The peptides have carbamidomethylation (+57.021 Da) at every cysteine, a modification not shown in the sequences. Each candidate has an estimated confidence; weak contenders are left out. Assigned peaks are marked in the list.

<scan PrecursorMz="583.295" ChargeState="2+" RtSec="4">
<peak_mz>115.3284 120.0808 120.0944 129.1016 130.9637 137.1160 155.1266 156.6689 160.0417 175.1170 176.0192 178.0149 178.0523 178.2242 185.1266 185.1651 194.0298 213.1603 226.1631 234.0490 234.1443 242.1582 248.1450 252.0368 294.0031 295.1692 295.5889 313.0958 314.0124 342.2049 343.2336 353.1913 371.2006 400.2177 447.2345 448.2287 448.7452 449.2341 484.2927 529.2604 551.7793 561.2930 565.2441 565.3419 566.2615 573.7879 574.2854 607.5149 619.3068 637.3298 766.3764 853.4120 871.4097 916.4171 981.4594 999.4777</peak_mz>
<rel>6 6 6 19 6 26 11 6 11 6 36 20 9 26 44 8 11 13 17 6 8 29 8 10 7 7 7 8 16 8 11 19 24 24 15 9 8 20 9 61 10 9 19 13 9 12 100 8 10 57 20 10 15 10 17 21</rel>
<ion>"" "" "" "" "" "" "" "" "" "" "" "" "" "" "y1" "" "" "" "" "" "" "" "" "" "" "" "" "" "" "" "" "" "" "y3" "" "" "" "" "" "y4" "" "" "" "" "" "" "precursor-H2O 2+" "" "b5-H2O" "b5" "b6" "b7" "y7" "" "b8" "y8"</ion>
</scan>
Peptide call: R[+10.0083]QVQDESQR[+10.0083]
Assignment confidence: confident
Modified residues: a heavy SILAC label on R1 and a heavy SILAC label on R9
Chemical formula: C32[13C]12H76N10[15N]8O18
Monoisotopic mass: 1164.5750 Da
Cleavages seen: 6 of 8
Source protein: Plectin (PLEC, Q15149)
Location: 1638-1646
Observed mass: 1164.575 Da

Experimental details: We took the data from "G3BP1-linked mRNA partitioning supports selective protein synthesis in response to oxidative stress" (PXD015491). Species of origin: Homo sapiens. Conditions of this sample: strain: PC-3; material: cells; extract: streptavidin pull-down of APEX-biotinylated proteins; silac mix: light empty-vector APEX control and heavy APEX-G3BP1. Digestion: trypsin. Recorded with HCD fragmentation (instrument: Orbitrap Fusion Lumos).